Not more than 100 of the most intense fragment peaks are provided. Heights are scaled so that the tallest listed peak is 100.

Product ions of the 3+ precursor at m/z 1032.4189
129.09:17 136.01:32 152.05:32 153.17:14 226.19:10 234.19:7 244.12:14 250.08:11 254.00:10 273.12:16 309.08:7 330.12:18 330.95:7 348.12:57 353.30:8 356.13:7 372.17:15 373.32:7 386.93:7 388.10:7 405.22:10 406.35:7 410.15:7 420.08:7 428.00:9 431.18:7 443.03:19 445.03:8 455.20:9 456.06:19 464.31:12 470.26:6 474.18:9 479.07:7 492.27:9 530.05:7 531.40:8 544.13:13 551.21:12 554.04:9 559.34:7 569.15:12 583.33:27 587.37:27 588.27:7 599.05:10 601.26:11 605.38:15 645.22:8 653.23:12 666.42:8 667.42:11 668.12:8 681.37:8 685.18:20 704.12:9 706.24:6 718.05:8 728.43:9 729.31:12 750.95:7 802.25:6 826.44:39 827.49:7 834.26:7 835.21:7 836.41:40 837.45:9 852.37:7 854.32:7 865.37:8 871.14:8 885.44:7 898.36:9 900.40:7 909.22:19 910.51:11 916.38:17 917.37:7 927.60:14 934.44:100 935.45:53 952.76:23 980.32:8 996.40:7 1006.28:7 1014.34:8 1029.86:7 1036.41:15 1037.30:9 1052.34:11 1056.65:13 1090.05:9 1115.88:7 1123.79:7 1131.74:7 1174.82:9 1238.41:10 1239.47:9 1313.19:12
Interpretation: unassigned

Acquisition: Organism(s): Mus musculus. The mass spectrometer was Orbitrap Fusion Lumos. Fragment m/z values are accurate only to about 0.5.